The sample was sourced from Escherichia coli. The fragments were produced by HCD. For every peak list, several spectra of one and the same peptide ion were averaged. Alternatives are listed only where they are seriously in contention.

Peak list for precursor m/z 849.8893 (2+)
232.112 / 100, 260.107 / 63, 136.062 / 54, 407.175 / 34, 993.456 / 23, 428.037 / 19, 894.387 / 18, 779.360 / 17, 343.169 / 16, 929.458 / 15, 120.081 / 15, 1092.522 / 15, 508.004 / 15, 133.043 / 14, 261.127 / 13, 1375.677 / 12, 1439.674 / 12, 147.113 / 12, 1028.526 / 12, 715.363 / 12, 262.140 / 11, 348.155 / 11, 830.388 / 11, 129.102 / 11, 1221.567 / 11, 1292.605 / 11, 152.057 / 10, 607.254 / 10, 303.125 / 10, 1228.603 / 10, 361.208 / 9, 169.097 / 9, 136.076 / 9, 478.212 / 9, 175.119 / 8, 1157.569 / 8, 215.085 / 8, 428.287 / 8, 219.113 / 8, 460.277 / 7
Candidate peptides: {"C(cam)VFAEVVDGM(ox)DVVDK": "99%"}
Mods: carbamidomethylation on C1 and oxidation on M10 | Formula: C72H115N17O26S2 | Bond coverage: 11 of 14 | Organism: Escherichia coli
Annotation:
232.112 / 100 <a2>, 260.107 / 63 <b2>, 136.062 / 54 <n/a>, 407.175 / 34 <b3>, 993.456 / 23 <y9>, 428.037 / 19 <n/a>, 894.387 / 18 <y8>, 779.360 / 17 <y7>, 343.169 / 16 <n/a>, 929.458 / 15 <y9-CH4SO>, 120.081 / 15 <Imm-F>, 1092.522 / 15 <y10>, 508.004 / 15 <n/a>, 133.043 / 14 <a1>, 261.127 / 13 <n/a>, 1375.677 / 12 <y13-CH4SO>, 1439.674 / 12 <y13>, 147.113 / 12 <y1>, 1028.526 / 12 <y10-CH4SO>, 715.363 / 12 <y7-CH4SO>, 262.140 / 11 <y2>, 348.155 / 11 <int(FAE)>, 830.388 / 11 <y8-CH4SO>, 129.102 / 11 <y1-H2O>, 1221.567 / 11 <y11>, 1292.605 / 11 <y12>, 152.057 / 10 <n/a>, 607.254 / 10 <b5>, 303.125 / 10 <n/a>, 1228.603 / 10 <y12-CH4SO>, 361.208 / 9 <y3>, 169.097 / 9 <n/a>, 136.076 / 9 <n/a>, 478.212 / 9 <b4>, 175.119 / 8 <n/a>, 1157.569 / 8 <y11-CH4SO>, 215.085 / 8 <n/a>, 428.287 / 8 <n/a>, 219.113 / 8 <int(FA)>, 460.277 / 7 <y4>